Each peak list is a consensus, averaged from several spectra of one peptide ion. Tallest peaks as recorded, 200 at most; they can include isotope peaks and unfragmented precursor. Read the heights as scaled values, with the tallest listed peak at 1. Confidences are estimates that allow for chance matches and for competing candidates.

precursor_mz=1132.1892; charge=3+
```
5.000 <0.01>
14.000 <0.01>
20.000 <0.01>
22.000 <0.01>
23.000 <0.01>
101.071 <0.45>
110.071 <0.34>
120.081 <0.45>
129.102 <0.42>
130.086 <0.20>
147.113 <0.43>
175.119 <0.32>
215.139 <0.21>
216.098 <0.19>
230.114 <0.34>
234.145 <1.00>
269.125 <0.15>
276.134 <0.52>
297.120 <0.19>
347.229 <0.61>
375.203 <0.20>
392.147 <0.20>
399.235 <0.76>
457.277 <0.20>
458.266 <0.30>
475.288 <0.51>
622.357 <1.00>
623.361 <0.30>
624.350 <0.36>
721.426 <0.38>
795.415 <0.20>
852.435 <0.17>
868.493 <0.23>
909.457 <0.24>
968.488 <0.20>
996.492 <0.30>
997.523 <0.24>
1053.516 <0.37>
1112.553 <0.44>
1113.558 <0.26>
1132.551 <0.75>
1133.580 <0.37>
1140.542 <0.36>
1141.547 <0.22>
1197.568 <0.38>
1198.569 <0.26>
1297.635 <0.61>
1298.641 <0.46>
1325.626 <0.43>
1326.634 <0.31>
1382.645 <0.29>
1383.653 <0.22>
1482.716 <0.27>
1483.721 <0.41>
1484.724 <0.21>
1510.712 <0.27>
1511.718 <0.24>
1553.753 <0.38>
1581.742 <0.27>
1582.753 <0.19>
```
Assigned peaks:
- 147.113: y1 +K
- 234.145: y2 +S
- 347.229: y3 +I
- 475.288: y4 +Q
- 622.357: y5 +F
- 721.426: y6 +V
- 868.493: y7 +F
- 1112.553: y9 +DE
- 1297.635: y11 +GQ
- 1483.721: y13 +GE
- 399.235: b3 +IER
- 624.350: b5 +PQ
- 795.415: b8 +GGG
- 852.435: b9 +G
- 909.457: b10 +G
- 996.492: b11 +S
- 1053.516: b12 +G
- 1140.542: b13 +S
- 1197.568: b14 +G
- 1325.626: b15 +Q
- 1382.645: b16 +G
- 1510.712: b17 +Q
- 1581.742: b18 +A
- 129.102: y1-H2O
- 130.086: y1-NH3
- 457.277: y4-H2O
- 458.266: y4-NH3
- 215.139: a2
- 968.488: a11
- 1482.716: a17
- 1553.753: a18
- 216.098: int(SQ)
- 276.134: int(FQ)
- 375.203: int(VFQ)
- 392.147: int(DEF)
- 101.071: Imm-Q
- 120.081: Imm-F
- 623.361: y5 M+1
- 1113.558: y9 M+1
- 1141.547: b13 M+1
- 1198.569: b14 M+1
- 1298.641: y11 M+1
- 1326.634: b15 M+1
- 1383.653: b16 M+1
- 1484.724: y13 M+1
- 1511.718: b17 M+1
- 1582.753: b18 M+1
Putative peptide: IERPQGGGGGSGSGQGQASQDGEGQDEFVFQISK
Probability: 99%
PTMs: none
Theoretical neutral mass: 3393.5458 Da
Source protein: UPF0229 protein YeaH (yeaH, P76235)
Species: Escherichia coli

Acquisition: The sample is from Escherichia coli. Method used for fragmentation: HCD.